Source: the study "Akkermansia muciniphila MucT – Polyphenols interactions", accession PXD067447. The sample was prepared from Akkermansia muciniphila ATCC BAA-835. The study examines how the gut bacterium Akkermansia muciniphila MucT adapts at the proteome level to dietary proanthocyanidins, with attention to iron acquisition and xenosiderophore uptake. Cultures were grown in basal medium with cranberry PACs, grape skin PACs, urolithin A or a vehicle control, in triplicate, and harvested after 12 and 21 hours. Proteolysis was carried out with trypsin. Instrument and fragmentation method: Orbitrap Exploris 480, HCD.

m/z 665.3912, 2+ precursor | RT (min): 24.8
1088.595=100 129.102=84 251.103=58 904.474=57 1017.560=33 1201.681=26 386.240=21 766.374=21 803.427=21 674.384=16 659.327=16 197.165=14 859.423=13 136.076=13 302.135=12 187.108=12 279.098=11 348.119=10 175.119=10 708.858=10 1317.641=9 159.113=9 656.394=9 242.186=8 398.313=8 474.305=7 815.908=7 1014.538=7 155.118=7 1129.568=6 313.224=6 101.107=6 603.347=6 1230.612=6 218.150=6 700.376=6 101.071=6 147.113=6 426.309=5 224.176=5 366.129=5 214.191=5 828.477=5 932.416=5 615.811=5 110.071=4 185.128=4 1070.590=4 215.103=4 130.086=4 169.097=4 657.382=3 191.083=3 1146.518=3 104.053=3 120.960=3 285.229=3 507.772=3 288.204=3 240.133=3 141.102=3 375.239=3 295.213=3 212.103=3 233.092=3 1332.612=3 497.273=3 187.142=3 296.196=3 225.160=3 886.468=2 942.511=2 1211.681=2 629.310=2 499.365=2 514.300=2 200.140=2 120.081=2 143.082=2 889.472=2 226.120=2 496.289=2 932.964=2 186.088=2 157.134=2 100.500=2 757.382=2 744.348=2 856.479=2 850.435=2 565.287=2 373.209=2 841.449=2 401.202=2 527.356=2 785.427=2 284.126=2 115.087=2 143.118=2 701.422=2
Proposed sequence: KIALTEAEVSLR (near certain, 99%)
PTMs: none
Molecular formula: C58H104N16O19
Precursor error: +1.1 ppm
Explained intensity: 47%
Bond coverage: 11 of 11
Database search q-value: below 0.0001
From protein: HlyD family efflux transporter periplasmic adaptor subunit (Amuc_0694, B2UPZ6)
Protein positions: 242-253
Organism: Akkermansia muciniphila
Neutral mass: 1328.768 Da
Marked peaks: 101.11 a1, 157.13 int. IA-CO, 159.11 int. VS-CO, 169.10 int. VS-H2O, 175.12 y1, 185.13 int. IA, 187.11 int. VS, 214.19 a2, 224.18 b2-H2O, 225.16 b2-NH3, 242.19 b2, 284.13 int. TEA-H2O, 285.23 a3, 288.20 y2, 295.21 b3-H2O, 296.20 b3-NH3, 302.14 int. TEA, 313.22 b3, 375.24 y3, 398.31 a4, 426.31 b4, 474.31 y4, 499.37 a5, 527.36 b5, 603.35 y5, 656.39 b6, 674.38 y6, 803.43 y7, 856.48 b8, 886.47 y8-H2O, 904.47 y8, 1017.56 y9, 1070.59 y10-H2O, 1088.60 y10, 1201.68 y11
Apparently also in the isolation window: DYSVDVSTDGEKWQPAAK (3+), giving 147.11 y1, 218.15 y2, 279.10 b2, 366.13 b3, 386.24 y4, 514.30 y5, 700.38 y6, 828.48 y7, 1014.54 y9, 1129.57 y10, 1230.61 y11, 1317.64 y12